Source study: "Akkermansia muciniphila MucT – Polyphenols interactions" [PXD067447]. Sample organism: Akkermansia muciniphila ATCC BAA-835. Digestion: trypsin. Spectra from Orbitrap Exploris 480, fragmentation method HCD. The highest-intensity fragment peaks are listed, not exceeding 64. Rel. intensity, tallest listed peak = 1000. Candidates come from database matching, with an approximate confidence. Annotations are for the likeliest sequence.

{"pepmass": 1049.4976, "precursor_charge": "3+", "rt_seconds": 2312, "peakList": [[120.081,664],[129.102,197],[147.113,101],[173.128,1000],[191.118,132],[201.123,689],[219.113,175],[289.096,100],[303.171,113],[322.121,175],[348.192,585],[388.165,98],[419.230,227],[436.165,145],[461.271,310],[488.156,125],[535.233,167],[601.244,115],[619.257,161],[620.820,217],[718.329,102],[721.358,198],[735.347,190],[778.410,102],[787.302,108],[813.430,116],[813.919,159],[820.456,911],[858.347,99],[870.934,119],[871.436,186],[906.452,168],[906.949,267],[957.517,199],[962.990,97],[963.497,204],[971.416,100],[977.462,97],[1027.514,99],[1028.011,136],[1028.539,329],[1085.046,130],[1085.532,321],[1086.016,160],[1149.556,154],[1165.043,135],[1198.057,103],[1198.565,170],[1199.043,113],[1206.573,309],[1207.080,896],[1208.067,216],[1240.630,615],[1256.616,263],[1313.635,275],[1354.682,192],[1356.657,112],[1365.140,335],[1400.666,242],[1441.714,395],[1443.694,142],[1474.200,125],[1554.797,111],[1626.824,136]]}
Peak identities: 120.081 -> F immonium | 129.102 -> y1-H2O | 147.113 -> y1 | 173.128 -> a2 | 191.118 -> int FA-CO | 201.123 -> b2 | 219.113 -> int FA | 289.096 -> int ACN | 322.121 -> int FAC | 348.192 -> b3 | 388.165 -> int ACNV | 419.230 -> b4 | 436.165 -> int FACN | 461.271 -> y4 | 619.257 -> b6-NH3 | 620.820 -> y11++ | 718.329 -> b7-NH3 | 721.358 -> y13++ | 735.347 -> b7 | 820.456 -> y7 | 870.934 -> y16++ | 871.436 -> y16++ 13C | 906.452 -> y17++ | 906.949 -> y17++ 13C | 957.517 -> y8 | 962.990 -> y18++ | 963.497 -> y18++ 13C | 1027.514 -> y19++ | 1028.011 -> y19++ 13C | 1149.556 -> y21++ | 1198.057 -> y22-NH3++ | 1198.565 -> y22-NH3++ 13C | 1206.573 -> y22++ | 1240.630 -> y11 | 1354.682 -> y12 | 1441.714 -> y13 | 1554.797 -> y14
Best match: SIFACNVNEDELADAISNPDAHPYVSQVK
Posterior probability: 99%
PTMs: none; Molecular formula: C136H208N36O48S; Precursor mass error: +1.5 ppm; Intensity explained: 65%; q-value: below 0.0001; Source protein: Ribosome-binding ATPase YchF (ychF, B2UNH1); Organism: Akkermansia muciniphila; Order not fixed by the main ion series: S1-I2, C5-V7, E9-D10, D14-A15, P19-A21, P23-V25, S26-V28